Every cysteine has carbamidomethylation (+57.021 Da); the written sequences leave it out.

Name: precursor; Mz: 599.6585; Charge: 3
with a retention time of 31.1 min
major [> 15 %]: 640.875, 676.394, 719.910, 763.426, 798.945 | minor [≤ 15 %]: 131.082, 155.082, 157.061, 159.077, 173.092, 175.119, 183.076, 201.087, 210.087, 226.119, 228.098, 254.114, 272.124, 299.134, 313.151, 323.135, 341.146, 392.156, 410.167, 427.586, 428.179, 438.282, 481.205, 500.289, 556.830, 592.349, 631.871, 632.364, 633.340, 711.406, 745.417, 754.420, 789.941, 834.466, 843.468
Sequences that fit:
#1 EAASSAPALRPLGAAATSR (confidence 99%)
Mods: none; Calculated monoisotopic mass: 1795.9541 Da; Mass error: -0.2 ppm; Cleavages seen: 11 of 18; Precursor neutral mass: 1795.954 Da
Matched peaks:
131.08 → int AS-CO
159.08 → int AS
173.09 → a2+
175.12 → y1+
183.08 → b2-H2O+
201.09 → b2+
254.11 → b3-H2O+
272.12 → b3+
341.15 → b4-H2O+
428.18 → b5-H2O+
438.28 → int PALR
500.29 → y10++
556.83 → y11++
592.35 → y12++
631.87 → y13-H2O++
632.36 → y13-NH3++
640.88 → y13++
676.39 → y14++
719.91 → y15++
754.42 → y16-H2O++
763.43 → y16++
789.94 → y17-H2O++
798.95 → y17++
834.47 → y18++
843.47 → y9+

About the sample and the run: Sample conditions: run type: standard. The peptide ions were fragmented by HCD. Sample: chemically synthesised peptides.